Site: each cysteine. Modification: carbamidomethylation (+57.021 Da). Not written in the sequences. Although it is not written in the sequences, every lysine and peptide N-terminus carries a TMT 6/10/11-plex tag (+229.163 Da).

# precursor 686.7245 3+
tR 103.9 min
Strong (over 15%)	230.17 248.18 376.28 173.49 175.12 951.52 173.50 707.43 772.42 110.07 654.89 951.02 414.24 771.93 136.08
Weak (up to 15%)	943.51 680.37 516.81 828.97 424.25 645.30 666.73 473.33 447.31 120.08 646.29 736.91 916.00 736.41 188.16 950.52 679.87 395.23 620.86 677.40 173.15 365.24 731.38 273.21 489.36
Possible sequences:
1. ANDDLKENIAIVER (prob. 0.90)
Mods: only the fixed ones; Monoisotopic mass: 2057.1523 Da; Matched intensity: 36%; Bond coverage: 6 of 13; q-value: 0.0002; Neutral mass: 2057.152 Da; Stretches of unproven order: A1-D4, L5-K6, E7-N8, I11-E13
Fragment assignments:
y1: 175.12
y8: 943.51
y10 2+: 707.43
b4: 645.30
b8 2+: 679.87
b9 2+: 736.41
b10 2+: 771.93
a1: 273.21
whole tag: 230.17
b8 2+ isotope: 680.37
b10 2+ isotope: 772.42

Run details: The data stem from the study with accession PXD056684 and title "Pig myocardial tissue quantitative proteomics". Sample origin: Sus scrofa domesticus. The sample: strain: Large White; material: myocardial tissue. The proteins underwent trypsin digestion. Instrument and fragmentation method: Orbitrap Fusion, HCD.